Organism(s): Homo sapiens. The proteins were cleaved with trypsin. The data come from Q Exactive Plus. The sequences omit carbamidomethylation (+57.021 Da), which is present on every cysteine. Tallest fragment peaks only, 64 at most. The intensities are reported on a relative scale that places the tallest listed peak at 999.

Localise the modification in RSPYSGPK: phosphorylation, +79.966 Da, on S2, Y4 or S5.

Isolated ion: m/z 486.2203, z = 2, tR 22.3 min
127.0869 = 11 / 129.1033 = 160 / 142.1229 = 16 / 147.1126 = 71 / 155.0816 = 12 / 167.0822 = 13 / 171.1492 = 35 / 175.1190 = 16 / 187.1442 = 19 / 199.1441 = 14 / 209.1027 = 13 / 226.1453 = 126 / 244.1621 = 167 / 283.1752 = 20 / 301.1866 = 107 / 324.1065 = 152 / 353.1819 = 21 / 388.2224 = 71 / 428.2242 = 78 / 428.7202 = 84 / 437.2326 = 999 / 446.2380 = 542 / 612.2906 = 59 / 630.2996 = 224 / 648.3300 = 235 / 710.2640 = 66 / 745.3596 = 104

It is S2, and not Y4, that fits b2 at 324.1065 and y6 at 648.3300. Supporting ion data: b2 at 324.1065, y4 at 388.2224 and y6 at 648.3300. Fit: S2, not S5. The peptide is RS[Phospho]PYSGPK; the site is S2.

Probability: 99%
Assigned peaks:
prec-H3PO4++: 437.2326
y6: 648.3300
b6-H3PO4: 630.2996
y2: 244.1621
y1-H2O: 129.1033
b2: 324.1065
y3: 301.1866
y4: 388.2224
y1: 147.1126
b6-H2O: 710.2640
y3-H2O: 283.1752
int(GP): 155.0816
int(GP-CO): 127.0869